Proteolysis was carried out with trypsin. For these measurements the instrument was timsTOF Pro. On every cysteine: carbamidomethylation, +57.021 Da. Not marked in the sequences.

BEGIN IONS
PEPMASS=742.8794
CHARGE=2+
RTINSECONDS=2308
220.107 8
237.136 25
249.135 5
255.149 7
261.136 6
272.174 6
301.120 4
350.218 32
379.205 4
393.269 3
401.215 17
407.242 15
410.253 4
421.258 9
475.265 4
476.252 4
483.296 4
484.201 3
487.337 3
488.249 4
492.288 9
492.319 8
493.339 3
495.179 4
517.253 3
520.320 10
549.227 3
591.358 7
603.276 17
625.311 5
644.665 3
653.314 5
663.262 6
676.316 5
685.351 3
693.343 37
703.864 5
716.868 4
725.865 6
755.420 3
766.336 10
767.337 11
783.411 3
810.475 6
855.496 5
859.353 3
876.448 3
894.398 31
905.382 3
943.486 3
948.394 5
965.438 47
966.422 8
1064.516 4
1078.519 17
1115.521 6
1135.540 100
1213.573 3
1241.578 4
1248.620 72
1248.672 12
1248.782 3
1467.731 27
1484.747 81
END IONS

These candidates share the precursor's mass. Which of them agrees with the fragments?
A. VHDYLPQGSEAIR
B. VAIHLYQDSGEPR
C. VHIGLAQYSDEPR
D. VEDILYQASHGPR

Answer: C

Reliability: very strong
Marked peaks: y10 1135.540, prec 1484.747, y11 1248.620, y8 965.438, y12^2 693.343, b3 350.218, y7 894.398, b2 237.136, y3 401.215, y5 603.276, y9 1078.519, b4 407.242, b5 520.320, y6 766.336, HIGL internal 421.258, b6 591.358, y2-NH3 255.149, y2 272.174, y8-NH3 948.394, b9-H2O^2 476.252, b11 1213.573